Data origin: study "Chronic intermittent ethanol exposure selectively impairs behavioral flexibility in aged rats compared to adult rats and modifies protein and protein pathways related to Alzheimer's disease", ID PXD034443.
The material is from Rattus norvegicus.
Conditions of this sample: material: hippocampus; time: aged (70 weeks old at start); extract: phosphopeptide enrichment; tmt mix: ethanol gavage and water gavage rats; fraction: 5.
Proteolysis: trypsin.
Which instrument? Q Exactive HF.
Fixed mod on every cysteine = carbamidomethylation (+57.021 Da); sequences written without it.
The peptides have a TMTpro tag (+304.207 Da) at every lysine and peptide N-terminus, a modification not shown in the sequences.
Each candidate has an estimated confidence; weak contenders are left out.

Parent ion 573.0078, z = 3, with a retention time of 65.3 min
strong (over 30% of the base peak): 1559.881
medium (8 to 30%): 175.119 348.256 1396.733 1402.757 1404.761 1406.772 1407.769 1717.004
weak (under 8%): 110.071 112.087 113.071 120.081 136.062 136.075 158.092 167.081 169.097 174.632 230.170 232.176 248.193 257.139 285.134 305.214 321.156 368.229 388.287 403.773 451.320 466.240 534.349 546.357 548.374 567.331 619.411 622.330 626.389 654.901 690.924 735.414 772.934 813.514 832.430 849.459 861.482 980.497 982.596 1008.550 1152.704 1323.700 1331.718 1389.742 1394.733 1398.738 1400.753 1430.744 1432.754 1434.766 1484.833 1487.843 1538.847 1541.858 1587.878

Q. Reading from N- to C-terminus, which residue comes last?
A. Arginine, R.

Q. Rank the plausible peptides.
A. KMNLGVGAYR - high, 99%

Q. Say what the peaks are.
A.
- Imm-R-NH3, 112.087
- Imm-Y, 136.075
- y1-NH3, 158.092
- y1, 175.119
- whole tag, 305.214
- y2-NH3, 321.156
- y4, 466.240
- precursor-NH3^3, 567.331
- y6, 622.330
- b6^2, 626.389
- b7^2, 654.901
- y7, 735.414
- y8-NH3, 832.430
- y8, 849.459
- y9, 980.497
- b3, 982.596
- b5, 1152.704
- precursor, 1717.004

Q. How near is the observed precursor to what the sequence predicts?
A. The error is +0.8 ppm, given a calculated m/z of 573.0073.

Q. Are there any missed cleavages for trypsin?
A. Total missed: 1 (after K1).